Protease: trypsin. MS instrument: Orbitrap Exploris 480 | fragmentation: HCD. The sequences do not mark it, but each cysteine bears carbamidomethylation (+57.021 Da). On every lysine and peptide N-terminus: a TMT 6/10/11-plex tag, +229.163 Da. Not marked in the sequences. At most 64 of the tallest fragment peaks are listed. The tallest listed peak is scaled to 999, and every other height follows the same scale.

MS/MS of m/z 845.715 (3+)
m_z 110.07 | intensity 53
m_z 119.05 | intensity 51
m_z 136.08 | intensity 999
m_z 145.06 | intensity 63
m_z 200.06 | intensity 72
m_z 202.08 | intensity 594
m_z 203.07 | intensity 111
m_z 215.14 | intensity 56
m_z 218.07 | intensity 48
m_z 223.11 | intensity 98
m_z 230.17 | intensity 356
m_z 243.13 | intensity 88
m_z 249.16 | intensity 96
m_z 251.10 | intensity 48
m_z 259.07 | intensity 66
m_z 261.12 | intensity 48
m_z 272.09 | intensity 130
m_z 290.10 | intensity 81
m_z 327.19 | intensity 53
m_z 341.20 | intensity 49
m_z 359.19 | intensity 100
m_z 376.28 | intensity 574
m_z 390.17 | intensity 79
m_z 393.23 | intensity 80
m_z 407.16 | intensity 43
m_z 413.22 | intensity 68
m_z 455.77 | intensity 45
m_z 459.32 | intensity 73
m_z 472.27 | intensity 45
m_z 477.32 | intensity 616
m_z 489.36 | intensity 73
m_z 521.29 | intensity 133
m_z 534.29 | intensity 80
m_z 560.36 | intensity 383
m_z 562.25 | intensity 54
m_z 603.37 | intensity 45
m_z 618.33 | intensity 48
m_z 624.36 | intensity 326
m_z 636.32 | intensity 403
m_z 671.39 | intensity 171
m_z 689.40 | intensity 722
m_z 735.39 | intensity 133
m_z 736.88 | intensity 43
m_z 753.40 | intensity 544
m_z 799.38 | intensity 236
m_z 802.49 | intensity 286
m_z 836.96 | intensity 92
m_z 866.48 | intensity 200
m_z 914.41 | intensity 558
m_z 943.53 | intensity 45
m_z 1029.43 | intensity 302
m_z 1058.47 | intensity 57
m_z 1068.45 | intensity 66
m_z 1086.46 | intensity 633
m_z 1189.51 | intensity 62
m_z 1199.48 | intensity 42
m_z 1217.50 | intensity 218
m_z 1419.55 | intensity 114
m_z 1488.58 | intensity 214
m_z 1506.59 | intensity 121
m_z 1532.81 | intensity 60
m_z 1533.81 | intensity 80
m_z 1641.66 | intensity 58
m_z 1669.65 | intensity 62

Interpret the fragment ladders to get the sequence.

The precursor, m/z 845.715 with charge state 3+, has neutral mass 2534.123 Da.

y ions, from the C-terminus, starting at water plus a proton (19.018):
y1 376.28: +357.26 = K(+229.16)
y2 477.32: +101.04 = T
y3 624.36: +147.04 = M(+15.99)
y4 753.40: +129.04 = E
y5 866.48: +113.08 = L/I
MH+ exceeds the last y ion by 1668.65, corresponding to a gap (residues unknown)

b ladder from the N-terminus, baseline proton = 1.007:
b1 393.23: +392.22 = Y with the terminal +229.16
b2 521.29: +128.06 = Q
b3 636.32: +115.03 = D
b4 799.38: +163.06 = Y
b5 914.41: +115.03 = D
b6 1029.43: +115.02 = possibly D
b7 1086.46: +57.03 = G
b8 1217.50: +131.04 = M
b10 1419.55: +202.05 = a gap that may be D + S (this step gives no order)
b11 1506.59: +87.04 = S
b12 1669.65: +163.06 = Y

These singly charged ions give only part of the sequence: YQDYD<115.02>GM<202.05>SYLEM(ox)TK. Read L as L or I.

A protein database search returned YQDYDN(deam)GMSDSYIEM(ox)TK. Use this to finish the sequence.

N(deam) accounts for the 115.02 gap (calc. 115.027).
SD accounts for the 202.05 gap (calc. 202.059).
Calculated mass 2534.123 Da; observed 2534.123 Da.

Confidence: 99%
Fragment annotation:
136.08 → Imm-Y
689.40 → y4-CH4SO
1086.46 → b7
477.32 → y2
376.28 → y1
914.41 → b5
753.40 → y4
636.32 → b3
560.36 → y3-CH4SO
230.17 → whole tag
624.36 → y3
1029.43 → b6
802.49 → y5-CH4SO
799.38 → b4
1217.50 → b8
1488.58 → b11-H2O
866.48 → y5
521.29 → b2
735.39 → y4-H2O
272.09 → int(SDS-H2O)
1506.59 → b11
1419.55 → b10
203.07 → int(SD)
223.11 → int(SY-CO)
243.13 → int(IE)
290.10 → int(SDS)
393.23 → b1
390.17 → int(IEM(ox))
459.32 → y2-H2O
1068.45 → b7-H2O
1669.65 → b12
1189.51 → a8
1641.66 → a12
1058.47 → a7
215.14 → int(IE-CO)
251.10 → int(SY)
407.16 → int(QDY)
1199.48 → b8-H2O